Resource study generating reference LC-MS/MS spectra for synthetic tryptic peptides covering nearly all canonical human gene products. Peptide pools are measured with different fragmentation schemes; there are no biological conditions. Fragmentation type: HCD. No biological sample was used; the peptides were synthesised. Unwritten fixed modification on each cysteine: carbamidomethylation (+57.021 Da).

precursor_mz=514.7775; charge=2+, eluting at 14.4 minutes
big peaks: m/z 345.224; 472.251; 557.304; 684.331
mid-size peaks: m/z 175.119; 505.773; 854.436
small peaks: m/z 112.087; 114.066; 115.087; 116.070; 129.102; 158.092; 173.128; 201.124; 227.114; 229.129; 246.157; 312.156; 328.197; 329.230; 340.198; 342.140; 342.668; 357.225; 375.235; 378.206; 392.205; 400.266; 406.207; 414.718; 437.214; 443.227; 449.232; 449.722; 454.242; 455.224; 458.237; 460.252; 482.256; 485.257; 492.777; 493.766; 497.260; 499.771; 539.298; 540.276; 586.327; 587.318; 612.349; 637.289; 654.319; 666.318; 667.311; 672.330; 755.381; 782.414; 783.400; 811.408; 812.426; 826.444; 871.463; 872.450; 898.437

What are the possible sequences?
LSRDPDVAR (prob. 99%)

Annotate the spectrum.
112.09 imm. R-NH3
158.09 y(1)-NH3
173.13 a(2)
175.12 y(1)
201.12 b(2)
229.13 y(2)-NH3
246.16 y(2)
312.16 int PDV
328.20 y(3)-NH3
329.23 a(3)
340.20 b(3)-NH3
342.67 b(6)²⁺
345.22 y(3)
357.23 b(3)
392.21 b(7)²⁺
406.21 y(7)-NH3²⁺
414.72 y(7)²⁺
443.23 y(4)-NH3
449.23 y(8)-H2O²⁺
449.72 y(8)-NH3²⁺
454.24 b(4)-H2O
455.22 b(4)-NH3
458.24 y(8)²⁺
460.25 y(4)
472.25 b(4)
505.77 precursor-H2O²⁺
539.30 y(5)-H2O
540.28 y(5)-NH3
557.30 y(5)
654.32 y(6)-H2O
666.32 b(6)-H2O
667.31 b(6)-NH3
672.33 y(6)
684.33 b(6)
783.40 b(7)
811.41 y(7)-NH3
826.44 a(8)
854.44 b(8)
898.44 y(8)-NH3

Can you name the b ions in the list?
b2, b3, b4, b6, b7 and b8.

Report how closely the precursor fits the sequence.
From the calculated m/z, 514.7778, an error of -0.6 ppm follows.

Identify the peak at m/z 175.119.
The ion observed at m/z 175.119 is y(1). It represents the last residue (R), charge 1+.